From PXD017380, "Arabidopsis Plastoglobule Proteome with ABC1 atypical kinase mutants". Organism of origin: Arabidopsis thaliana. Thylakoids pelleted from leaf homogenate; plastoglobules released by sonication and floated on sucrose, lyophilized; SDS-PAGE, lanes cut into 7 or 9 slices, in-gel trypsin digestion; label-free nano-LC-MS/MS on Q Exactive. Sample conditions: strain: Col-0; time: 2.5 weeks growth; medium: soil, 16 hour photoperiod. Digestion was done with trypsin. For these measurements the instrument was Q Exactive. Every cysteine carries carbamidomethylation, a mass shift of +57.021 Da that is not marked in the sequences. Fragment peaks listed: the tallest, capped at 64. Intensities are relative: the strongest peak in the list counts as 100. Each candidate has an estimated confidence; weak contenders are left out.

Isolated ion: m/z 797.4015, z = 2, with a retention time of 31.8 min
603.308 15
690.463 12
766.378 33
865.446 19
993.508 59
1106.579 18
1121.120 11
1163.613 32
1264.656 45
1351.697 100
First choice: NQSTGIQVYGEIER, probability 0.99
PTMs: none
Formula: C67H108N20O25
Precursor mass error: +5.6 ppm
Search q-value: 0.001
Order not shown by the fragments: N1-Q2, G10-R14
Ion assignments: y5 at 603.308 | y6 at 766.378 | y7 at 865.446 | y8 at 993.508 | y9 at 1106.579 | y10 at 1163.613 | y11 at 1264.656 | y12 at 1351.697